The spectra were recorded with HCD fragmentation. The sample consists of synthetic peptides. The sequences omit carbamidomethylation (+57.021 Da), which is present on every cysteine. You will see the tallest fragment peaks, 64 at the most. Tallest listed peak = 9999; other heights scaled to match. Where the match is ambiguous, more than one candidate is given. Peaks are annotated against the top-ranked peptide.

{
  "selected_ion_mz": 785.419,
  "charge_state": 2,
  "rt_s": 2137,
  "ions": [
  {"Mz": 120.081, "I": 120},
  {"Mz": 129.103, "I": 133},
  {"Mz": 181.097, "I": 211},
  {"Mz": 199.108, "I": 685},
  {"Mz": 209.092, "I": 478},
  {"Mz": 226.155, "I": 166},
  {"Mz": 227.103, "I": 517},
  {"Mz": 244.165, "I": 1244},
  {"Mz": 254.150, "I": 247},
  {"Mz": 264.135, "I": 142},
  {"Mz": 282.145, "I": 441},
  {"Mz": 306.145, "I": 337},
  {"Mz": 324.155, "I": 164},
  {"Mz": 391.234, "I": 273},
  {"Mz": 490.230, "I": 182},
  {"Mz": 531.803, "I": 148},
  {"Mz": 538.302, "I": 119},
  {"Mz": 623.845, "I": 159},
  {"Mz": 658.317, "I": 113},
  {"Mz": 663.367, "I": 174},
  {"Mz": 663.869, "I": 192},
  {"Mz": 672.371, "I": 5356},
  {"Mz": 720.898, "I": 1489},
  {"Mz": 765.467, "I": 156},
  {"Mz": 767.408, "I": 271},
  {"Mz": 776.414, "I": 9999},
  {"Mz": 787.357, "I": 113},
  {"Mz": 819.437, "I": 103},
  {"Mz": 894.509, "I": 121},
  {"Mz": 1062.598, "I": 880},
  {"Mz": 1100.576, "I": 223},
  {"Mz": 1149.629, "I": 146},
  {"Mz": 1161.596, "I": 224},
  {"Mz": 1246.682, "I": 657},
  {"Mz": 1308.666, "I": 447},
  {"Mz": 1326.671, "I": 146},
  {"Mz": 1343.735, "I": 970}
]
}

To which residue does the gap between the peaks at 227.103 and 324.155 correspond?
Between the peaks lies a gap of 97.052, matching proline (P), for which the residue mass is 97.053.

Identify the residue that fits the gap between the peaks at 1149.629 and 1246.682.
The interval measures 97.053 and matches proline (P), residue mass 97.053.

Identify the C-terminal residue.
Lysine (K)

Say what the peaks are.
120.08: immonium F
129.10: y1-H2O
199.11: a2
209.09: b2-H2O
226.16: y2-H2O
227.10: b2
244.17: y2
264.14: int PPS-H2O
282.15: int PPS
306.15: b3-H2O
324.16: b3
391.23: y3
490.23: b5-H2O
531.80: y9^2+
538.30: y4
623.85: y11^2+
658.32: b7-H2O
663.37: y12-H2O^2+
663.87: y12-H2O^2+ M+1
672.37: y12^2+
720.90: y13^2+
765.47: y6
776.41: precursor-H2O^2+
787.36: b8-H2O
894.51: y7
1062.60: y9
1149.63: y10
1161.60: b11-H2O
1246.68: y11
1308.67: b12-H2O
1326.67: b12
1343.74: y12

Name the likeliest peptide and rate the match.
  EPPPSPAEVKFFPK [very strong, 99%]

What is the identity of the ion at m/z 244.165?
mz=244.165; ion=y2; description=the last 2 residues (PK), charge 1+

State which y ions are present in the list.
y2, y3, y4, y6, y7, y9, y10, y11, y12 and y13.